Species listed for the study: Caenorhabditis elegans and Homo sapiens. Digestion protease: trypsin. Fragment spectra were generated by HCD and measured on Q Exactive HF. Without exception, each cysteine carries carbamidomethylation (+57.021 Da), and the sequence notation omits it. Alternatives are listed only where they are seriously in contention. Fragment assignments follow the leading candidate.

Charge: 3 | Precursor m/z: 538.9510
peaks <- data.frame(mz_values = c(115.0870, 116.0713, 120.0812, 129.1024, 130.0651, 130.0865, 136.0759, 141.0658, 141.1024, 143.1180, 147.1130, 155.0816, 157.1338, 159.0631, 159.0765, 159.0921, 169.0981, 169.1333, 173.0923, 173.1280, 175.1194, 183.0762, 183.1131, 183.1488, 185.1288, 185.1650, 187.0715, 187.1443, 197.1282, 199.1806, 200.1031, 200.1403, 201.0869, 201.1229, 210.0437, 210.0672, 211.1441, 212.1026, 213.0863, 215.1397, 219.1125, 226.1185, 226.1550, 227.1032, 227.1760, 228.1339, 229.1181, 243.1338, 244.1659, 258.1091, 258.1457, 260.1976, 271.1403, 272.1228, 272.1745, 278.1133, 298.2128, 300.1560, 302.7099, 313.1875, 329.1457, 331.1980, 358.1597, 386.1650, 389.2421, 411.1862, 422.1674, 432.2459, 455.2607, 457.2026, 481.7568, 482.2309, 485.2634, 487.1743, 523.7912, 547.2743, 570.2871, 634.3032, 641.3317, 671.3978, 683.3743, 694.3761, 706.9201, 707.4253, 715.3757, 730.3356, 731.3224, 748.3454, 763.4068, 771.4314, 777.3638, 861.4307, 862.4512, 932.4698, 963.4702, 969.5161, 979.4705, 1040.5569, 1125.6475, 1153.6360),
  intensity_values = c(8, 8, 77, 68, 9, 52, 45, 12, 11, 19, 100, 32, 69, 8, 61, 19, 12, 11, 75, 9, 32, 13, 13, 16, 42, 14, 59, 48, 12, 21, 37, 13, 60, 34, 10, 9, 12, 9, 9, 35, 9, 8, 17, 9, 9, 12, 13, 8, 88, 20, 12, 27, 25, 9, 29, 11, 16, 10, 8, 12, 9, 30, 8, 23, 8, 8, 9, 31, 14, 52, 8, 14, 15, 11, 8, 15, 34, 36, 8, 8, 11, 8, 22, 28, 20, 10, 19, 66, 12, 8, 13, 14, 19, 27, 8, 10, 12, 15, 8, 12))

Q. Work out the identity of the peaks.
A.
y1+	147.11
y2+	244.17
y3+	331.20
y4+	432.25
y5+	547.27
y6+	634.30
y7+	748.35
y8+	861.43
y9+	932.47
b2+	187.07
b3+	258.11
b4+	386.17
b5+	457.20
b6+	570.29
b7+	683.37
y1-H2O+	129.10
y1-NH3+	130.09
y2-H2O+	226.16
y3-H2O+	313.19
y7-H2O+	730.34
y7-NH3+	731.32
a2+	159.08
internal-AAQ	271.14
internal-ALI	298.21

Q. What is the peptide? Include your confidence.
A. {"DAAQALIAINSDTSPK": "almost certain"}